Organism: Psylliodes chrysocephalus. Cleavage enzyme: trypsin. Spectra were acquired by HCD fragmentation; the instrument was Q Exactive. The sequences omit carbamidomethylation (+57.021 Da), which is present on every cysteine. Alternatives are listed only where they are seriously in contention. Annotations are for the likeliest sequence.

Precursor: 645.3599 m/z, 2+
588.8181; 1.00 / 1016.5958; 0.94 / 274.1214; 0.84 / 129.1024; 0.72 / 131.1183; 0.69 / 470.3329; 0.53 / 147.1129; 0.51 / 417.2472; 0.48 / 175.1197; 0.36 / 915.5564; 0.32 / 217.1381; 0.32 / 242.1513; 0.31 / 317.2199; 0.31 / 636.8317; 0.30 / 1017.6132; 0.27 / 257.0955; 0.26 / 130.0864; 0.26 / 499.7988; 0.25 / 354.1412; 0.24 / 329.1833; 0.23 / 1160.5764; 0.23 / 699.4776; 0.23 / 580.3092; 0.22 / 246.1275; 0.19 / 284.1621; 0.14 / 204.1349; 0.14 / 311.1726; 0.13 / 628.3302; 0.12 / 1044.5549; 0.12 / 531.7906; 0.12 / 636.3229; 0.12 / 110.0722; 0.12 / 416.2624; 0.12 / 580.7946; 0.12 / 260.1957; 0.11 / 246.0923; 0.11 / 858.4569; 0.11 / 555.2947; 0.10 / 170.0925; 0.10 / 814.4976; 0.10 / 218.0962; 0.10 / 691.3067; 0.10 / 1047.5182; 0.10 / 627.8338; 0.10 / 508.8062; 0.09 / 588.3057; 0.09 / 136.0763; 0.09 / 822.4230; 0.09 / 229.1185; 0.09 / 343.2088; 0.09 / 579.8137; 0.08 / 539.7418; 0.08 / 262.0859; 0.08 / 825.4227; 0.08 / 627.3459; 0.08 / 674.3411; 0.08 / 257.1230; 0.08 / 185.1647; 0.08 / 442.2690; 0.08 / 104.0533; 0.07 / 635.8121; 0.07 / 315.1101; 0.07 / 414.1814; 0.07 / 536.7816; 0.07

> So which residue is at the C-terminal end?
Lysine (K).

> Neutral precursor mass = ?
Multiplying (m/z − 1.00728) by 2 gives a neutral mass of 1288.705 Da.

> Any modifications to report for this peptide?
No, none to report.

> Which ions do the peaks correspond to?
y(1)	147.1129
y(2)	260.1957
y(4)	470.3329
y(6)	699.4776
y(7)	814.4976
y(8)	915.5564
y(9)	1016.5958
y(9)^2	508.8062
y(10)^2	588.8181
b(2)	274.1214
y(1)-H2O	129.1024
y(1)-NH3	130.0864
y(9)-H2O^2	499.7988
y(10)-H2O^2	579.8137
y(10)-NH3^2	580.3092
a(2)	246.1275
int CT	262.0859

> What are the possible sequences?
1. ICTTDTKPIIK, 99%

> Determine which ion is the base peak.
The peak at m/z 588.8181 comes from y(10)^2, that is, the last 10 residues (CTTDTKPIIK), charge 2+.